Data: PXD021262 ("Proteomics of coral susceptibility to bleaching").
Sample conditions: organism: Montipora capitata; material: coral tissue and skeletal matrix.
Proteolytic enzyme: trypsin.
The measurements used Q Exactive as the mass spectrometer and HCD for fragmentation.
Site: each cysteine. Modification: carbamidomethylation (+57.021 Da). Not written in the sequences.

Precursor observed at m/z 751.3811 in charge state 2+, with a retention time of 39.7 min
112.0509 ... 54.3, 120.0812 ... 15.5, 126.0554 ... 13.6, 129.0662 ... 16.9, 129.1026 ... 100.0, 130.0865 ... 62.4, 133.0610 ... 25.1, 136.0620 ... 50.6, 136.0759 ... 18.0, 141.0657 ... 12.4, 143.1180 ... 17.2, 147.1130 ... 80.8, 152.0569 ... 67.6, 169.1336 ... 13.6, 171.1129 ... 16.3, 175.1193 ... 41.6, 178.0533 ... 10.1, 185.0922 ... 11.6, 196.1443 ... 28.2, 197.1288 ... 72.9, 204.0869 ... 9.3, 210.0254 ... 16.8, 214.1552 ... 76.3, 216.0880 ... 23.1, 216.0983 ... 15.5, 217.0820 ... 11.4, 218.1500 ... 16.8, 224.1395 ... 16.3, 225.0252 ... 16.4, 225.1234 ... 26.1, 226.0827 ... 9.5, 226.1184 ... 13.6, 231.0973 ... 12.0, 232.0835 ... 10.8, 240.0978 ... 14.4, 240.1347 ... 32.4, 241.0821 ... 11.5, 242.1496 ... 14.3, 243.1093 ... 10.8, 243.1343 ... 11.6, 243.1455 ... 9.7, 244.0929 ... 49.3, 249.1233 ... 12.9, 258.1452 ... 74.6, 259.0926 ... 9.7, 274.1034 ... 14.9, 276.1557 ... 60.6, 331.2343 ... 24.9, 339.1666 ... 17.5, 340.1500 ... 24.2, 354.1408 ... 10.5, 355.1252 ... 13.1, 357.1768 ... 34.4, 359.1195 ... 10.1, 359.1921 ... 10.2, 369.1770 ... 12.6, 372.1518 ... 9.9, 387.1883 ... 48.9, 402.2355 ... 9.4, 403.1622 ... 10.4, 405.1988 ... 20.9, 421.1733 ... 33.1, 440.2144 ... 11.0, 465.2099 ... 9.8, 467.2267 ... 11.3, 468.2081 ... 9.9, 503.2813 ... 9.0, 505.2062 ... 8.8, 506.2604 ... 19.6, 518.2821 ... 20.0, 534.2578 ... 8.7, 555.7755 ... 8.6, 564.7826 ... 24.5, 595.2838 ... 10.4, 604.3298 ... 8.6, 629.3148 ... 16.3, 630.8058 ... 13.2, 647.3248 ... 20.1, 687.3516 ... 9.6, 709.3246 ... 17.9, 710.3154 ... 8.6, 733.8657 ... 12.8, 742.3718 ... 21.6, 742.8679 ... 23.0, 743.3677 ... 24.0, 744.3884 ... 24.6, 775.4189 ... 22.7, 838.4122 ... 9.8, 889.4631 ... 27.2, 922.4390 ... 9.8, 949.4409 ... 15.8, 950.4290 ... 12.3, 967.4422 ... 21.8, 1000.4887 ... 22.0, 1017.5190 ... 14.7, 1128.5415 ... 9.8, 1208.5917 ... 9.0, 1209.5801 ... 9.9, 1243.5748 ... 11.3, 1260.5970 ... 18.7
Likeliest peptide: QLDQQNKELEEK [0.99]
Elemental formula: C62H104N18O25
Monoisotopic mass: 1500.7420 Da
Mass error: +3.8 ppm
Matched intensity: 55%
Bond coverage: 11 of 11
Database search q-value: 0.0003
Residues the ladder does not order: none
Peak assignments: {"y1-H2O": 129.1026, "y1-NH3": 130.0865, "y1": 147.1130, "a2": 214.1552, "internal DQ-CO": 216.0983, "b2-H2O": 224.1395, "b2-NH3": 225.1234, "internal EE-CO": 231.0973, "internal EE-H2O": 241.0821, "b2": 242.1496, "internal QN": 243.1093, "internal EL": 243.1343, "internal NK": 243.1455, "internal DQ": 244.0929, "y2-H2O": 258.1452, "internal EE": 259.0926, "y2": 276.1557, "b3-H2O": 339.1666, "b3-NH3": 340.1500, "b3": 357.1768, "internal DQQ": 372.1518, "y3-H2O": 387.1883, "y3": 405.1988, "b4-H2O": 467.2267, "b4-NH3": 468.2081, "y4": 518.2821, "y9-NH3++": 564.7826, "b5-H2O": 595.2838, "y5-H2O": 629.3148, "y10++": 630.8058, "y5": 647.3248, "y11++": 687.3516, "b6-H2O": 709.3246, "b6-NH3": 710.3154, "precursor-H2O++": 742.3718, "precursor-NH3++": 742.8679, "precursor-NH3++ 13C": 743.3677, "y6": 775.4189, "b7-NH3": 838.4122, "y7": 889.4631, "b8-NH3": 967.4422, "y8-NH3": 1000.4887, "y8": 1017.5190, "b10-H2O": 1208.5917, "b10-NH3": 1209.5801, "y10-NH3": 1243.5748, "y10": 1260.5970}